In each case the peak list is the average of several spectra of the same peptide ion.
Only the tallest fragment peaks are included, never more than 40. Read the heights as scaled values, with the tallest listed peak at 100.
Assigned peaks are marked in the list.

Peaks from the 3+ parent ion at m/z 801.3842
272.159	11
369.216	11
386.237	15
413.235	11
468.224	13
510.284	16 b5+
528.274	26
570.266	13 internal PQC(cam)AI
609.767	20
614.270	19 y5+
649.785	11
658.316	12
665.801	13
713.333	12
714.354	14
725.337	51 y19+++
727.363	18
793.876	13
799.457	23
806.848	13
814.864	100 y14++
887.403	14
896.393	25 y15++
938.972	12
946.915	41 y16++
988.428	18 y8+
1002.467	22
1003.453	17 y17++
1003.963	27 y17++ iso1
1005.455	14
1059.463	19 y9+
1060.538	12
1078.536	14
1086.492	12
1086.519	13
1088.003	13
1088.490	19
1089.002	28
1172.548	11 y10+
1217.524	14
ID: DLPAITYPQC(cam)AIATC(cam)LSHPHH (prob. 99%)
Chemical formula: C105H160N30O31S2
Calculated mass: 2401.1307 Da
Matched intensity: 46%
Bond coverage: 9 of 20
Order not fixed by the main ion series: D1-L2, P3-A4, P8-A11, T14-L16, S17-H21

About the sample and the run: The specimen is from Zea mays. Precursors were fragmented using CID.